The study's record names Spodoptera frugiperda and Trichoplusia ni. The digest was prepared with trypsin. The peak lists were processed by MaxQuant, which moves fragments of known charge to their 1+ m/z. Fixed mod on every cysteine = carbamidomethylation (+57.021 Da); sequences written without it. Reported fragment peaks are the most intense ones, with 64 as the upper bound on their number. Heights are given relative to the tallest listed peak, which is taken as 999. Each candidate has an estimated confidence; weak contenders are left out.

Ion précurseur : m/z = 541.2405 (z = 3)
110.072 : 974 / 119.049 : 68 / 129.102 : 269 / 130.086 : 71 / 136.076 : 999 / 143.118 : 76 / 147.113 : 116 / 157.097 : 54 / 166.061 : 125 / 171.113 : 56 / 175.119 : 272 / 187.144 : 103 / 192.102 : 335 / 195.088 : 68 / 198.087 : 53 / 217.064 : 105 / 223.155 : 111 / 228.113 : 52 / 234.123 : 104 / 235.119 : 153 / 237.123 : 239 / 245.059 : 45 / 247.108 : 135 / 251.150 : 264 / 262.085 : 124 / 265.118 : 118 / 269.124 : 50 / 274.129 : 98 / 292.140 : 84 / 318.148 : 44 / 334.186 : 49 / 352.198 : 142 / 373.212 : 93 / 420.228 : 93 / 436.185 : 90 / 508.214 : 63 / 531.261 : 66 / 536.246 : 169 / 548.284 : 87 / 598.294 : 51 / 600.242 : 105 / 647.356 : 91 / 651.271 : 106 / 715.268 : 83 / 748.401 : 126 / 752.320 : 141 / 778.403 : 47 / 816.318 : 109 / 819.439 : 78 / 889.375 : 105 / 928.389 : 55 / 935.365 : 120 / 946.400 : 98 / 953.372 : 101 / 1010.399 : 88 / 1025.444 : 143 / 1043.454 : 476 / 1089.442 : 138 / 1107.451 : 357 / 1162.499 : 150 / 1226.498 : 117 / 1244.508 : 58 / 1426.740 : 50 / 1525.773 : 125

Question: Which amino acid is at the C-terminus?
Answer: That is arginine (R).

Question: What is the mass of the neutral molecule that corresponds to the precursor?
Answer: (m/z − 1.00728) × 3 = 1620.700 Da.

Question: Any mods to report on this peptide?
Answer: The answer is yes: oxidation on M11.

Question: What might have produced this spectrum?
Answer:
1) YTLHPGHTDYM[Oxidation]DR	confident

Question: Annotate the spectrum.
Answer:
imm H	110.072
imm Y	136.076
y1	175.119
int(GH)	195.088
int(LH-CO)	223.155
int(HP)	235.119
a2	237.123
b2-H2O	247.108
int(LH)	251.150
b2	265.118
int(HPG)	292.140
int(TLH-H2O)	334.186
int(TLH)	352.198
int(PGHTD)	508.214
y4-CH4SO	536.246
y4	600.242
y5-CH4SO	651.271
y5	715.268
y6-CH4SO	752.320
y6	816.318
y7-CH4SO	889.375
y7-H2O	935.365
y8-CH4SO	946.400
y7	953.372
y8	1010.399
y9-CH4SO	1043.454
y9-H2O	1089.442
y9	1107.451
y10-H2O	1226.498
y10	1244.508